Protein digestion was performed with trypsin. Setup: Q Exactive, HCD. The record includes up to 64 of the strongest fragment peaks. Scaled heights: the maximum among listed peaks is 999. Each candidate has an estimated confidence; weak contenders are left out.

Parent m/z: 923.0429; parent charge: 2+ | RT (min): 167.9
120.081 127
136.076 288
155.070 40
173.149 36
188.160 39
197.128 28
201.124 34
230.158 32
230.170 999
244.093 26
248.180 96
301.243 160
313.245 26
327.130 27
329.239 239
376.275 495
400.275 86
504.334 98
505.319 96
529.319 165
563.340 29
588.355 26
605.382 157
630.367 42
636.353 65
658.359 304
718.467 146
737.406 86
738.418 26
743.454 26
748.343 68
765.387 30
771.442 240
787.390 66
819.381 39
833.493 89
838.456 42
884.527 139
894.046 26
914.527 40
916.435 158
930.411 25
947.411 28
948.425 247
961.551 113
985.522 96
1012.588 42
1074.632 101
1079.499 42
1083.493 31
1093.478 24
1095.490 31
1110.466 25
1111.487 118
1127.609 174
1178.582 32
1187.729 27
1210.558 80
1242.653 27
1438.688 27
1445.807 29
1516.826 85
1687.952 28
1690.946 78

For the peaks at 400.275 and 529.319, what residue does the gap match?
Gap 129.044: glutamate (E), residue mass 129.043.

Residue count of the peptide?
12 residues in total.

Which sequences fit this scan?
  (tmt)-VAEELIQDITQK(tmt) (0.99)

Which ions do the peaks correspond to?
230.170 (cleaved tag), 376.275 (y1), 658.359 (b4), 771.442 (b5), 329.239 (b1), 1127.609 (b8), 529.319 (b3), 301.243 (a1), 605.382 (y3), 718.467 (y4), 884.527 (b6), 961.551 (y6), 1074.632 (y7), 504.334 (y2), 833.493 (y5), 400.275 (b2), 1012.588 (b7), 630.367 (a4), 914.527 (p-17(2+)), 1445.807 (y10), 1187.729 (y8), 588.355 (y3-17), 743.454 (a5), 244.093 (internal QD)

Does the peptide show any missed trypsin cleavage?
Count: 0.

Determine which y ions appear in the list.
y1, y2, y3, y4, y5, y6, y7, y8 and y10.

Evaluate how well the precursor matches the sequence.
The m/z should be 923.0403 in theory, so the error is +2.8 ppm.

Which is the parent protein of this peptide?
Ezrin (EZR, P15311), residues 89 to 100.